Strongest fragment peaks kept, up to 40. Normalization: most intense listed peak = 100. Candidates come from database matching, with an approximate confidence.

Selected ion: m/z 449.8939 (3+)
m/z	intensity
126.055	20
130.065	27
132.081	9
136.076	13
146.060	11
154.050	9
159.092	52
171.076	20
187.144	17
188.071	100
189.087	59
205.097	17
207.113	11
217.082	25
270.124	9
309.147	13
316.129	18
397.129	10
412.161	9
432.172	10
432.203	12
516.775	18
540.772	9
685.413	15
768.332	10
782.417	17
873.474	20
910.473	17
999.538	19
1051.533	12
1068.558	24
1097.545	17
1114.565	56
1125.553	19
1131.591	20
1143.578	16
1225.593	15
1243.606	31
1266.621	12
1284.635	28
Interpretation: SEDARKTINQW
How sure: 0.60
Other contenders: n/a
Assigned peaks: 159.092 (imm W), 189.087 (a2), 205.097 (y1), 217.082 (b2), 316.129 (y2-NH3), 999.538 (y8-NH3), 1114.565 (y9-NH3), 1125.553 (b10-H2O), 1131.591 (y9), 1143.578 (b10), 1243.606 (y10-NH3)

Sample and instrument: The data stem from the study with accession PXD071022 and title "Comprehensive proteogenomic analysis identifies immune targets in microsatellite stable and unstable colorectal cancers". organism=Homo sapiens. Recorded for this sample: material: primary tumor tissue (sigmoid colon); clinical group: colon adenocarcinoma; extract: HLA class I peptides (W6/32 immunoprecipitation). Keep in mind that nobody digested this sample with a protease before measuring it. The data come from Orbitrap Ascend.